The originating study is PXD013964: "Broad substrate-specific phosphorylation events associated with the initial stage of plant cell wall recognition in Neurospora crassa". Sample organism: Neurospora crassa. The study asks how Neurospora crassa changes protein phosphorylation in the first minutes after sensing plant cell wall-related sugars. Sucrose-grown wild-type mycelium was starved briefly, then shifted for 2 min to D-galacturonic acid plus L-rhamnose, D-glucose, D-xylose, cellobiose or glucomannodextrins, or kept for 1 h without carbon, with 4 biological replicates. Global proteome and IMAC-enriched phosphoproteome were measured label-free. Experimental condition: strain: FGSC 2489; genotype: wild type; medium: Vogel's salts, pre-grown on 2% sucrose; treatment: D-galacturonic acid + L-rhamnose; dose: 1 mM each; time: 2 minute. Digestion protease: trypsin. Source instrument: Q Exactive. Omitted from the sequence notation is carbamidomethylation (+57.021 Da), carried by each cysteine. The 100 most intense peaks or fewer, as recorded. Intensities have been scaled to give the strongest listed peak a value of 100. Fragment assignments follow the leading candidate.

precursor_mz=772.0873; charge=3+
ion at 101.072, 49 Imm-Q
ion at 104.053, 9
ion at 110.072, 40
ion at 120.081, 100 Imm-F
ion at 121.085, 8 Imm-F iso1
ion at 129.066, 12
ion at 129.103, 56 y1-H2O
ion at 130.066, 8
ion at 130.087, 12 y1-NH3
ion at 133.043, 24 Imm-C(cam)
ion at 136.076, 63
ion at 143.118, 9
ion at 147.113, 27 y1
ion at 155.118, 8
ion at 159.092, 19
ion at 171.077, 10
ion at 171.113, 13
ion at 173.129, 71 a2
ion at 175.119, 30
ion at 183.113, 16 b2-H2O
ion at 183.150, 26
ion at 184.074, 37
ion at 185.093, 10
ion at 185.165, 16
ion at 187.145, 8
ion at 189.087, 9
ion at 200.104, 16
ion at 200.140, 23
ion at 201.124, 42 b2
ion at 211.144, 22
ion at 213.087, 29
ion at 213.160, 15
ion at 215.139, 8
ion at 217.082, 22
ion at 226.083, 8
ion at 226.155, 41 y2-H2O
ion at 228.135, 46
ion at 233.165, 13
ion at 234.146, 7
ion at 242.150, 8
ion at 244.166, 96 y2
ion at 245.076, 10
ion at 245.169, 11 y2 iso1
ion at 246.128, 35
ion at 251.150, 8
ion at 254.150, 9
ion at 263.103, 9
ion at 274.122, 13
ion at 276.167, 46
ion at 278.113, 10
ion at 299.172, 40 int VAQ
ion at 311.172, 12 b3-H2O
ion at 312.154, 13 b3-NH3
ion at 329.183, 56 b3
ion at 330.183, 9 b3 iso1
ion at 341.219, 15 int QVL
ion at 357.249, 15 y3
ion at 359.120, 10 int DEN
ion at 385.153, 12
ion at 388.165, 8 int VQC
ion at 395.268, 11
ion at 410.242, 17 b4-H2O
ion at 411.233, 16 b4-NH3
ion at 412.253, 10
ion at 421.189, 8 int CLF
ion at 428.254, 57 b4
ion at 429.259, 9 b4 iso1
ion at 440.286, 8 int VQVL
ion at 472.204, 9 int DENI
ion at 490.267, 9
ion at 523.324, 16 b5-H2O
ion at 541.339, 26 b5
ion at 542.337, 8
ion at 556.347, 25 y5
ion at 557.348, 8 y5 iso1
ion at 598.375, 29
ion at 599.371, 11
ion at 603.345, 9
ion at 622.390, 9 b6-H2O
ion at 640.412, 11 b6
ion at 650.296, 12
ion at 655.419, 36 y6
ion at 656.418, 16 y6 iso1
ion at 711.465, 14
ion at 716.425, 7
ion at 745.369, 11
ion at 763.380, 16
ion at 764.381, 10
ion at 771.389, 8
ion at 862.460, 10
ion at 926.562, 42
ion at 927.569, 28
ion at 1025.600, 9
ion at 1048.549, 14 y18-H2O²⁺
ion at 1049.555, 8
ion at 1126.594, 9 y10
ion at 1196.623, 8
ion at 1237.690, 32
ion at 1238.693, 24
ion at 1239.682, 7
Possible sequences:
1. TVQVLVQCLFDENIVAQIPK | very high
Molecular formula: C104H172N26O31S
Theoretical neutral mass: 2313.2403 Da
Intensity explained: 50%
Cleavages seen: 11 of 19
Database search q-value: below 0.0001
Neutral mass: 2313.240 Da